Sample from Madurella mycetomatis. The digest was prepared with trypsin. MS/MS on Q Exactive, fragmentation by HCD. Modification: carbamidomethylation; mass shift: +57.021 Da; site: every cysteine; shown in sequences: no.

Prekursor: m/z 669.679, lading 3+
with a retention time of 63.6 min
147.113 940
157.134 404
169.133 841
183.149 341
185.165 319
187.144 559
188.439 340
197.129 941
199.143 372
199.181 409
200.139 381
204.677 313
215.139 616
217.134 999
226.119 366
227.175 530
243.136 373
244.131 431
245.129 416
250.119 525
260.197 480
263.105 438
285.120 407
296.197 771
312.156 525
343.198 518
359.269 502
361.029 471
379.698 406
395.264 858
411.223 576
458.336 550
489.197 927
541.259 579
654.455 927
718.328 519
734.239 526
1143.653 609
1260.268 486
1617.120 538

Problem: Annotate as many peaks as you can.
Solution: 147.113 y1 | 260.197 y2 | 359.269 y3 | 458.336 y4 | 654.455 y6 | 244.131 b2 | 343.198 b3 | 718.328 b6 | 226.119 b2-H2O | 541.259 b5-NH3 | 296.197 internal-PVV | 312.156 internal-DPV | 395.264 internal-PVVV | 411.223 internal-DPVV | 489.197 internal-PFED

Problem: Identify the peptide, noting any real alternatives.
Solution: {"KDVTNCFPFEDPVVVIK": "99%"}

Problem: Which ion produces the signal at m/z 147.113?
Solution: Peak at m/z 147.113, assigned y1: the last residue (K), charge 1+.

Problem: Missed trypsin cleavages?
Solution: The count is 1, after K1.

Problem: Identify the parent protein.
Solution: Mannosylglucosyl-3-phosphoglycerate phosphatase (MMYC01_201706, A0A175WH68), residues 377 to 393.